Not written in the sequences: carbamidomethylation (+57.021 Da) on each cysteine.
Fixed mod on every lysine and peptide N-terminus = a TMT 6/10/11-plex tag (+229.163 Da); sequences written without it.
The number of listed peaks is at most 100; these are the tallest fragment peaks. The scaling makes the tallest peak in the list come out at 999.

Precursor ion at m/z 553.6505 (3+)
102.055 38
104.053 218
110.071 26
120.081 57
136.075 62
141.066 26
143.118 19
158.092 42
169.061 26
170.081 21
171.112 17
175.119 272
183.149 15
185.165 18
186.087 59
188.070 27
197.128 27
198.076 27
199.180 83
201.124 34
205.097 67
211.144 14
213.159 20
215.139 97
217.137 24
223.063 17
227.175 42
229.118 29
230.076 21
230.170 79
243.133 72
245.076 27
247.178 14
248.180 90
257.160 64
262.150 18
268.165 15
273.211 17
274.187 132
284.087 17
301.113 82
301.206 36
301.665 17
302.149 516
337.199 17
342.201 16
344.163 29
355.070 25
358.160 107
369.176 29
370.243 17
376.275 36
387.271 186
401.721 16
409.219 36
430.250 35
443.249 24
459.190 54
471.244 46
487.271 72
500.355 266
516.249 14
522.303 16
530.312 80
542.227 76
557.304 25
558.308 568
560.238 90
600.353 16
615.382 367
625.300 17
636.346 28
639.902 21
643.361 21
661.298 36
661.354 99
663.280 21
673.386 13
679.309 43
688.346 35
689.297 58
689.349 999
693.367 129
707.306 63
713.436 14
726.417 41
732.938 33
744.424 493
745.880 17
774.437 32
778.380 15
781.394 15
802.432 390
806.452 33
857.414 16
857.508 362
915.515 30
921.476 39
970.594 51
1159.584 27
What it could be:
  AEGAMILEDIIVR - 99%
Mods: only the fixed ones; Chemical formula: C70[13C]4H128N17[15N]O22S; Mass error: +1.3 ppm; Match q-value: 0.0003; From protein: SLH domain-containing protein (DQK91_11995, A0A6P1ZGI0); Organism: Oceanidesulfovibrio marinus; Neutral mass: 1657.930 Da; Stretches of unproven order: none
Fragment matches: 102.055: Imm-E, 104.053: Imm-M, 158.092: y1-NH3, 175.119: y1, 185.165: int IV-CO, 199.180: int IL-CO, 201.124: int DI-CO, 213.159: int IV, 215.139: int LE-CO, 227.175: int IL, 229.118: int DI, 230.170: cleaved tag, 243.133: int LE, 245.076: int ED, 257.160: y2-NH3, 273.211: a1, 274.187: y2, 301.206: b1, 342.201: int DII, 358.160: int LED, 370.243: y3-NH3, 387.271: y3, 430.250: b2, 471.244: int ILED, 487.271: b3, 500.355: y4, 530.312: a4, 558.308: b4, 615.382: y5, 661.354: a5, 689.349: b5, 726.417: y6-H2O, 744.424: y6, 774.437: a6, 802.432: b6, 857.508: y7, 915.515: b7, 970.594: y8, 1159.584: b9

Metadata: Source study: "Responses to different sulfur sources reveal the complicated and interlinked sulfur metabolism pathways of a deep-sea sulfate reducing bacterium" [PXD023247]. The sample was sourced from Oceanidesulfovibrio marinus. The peptides result from digestion with trypsin. Instrument: Q Exactive Plus (fragmentation by HCD).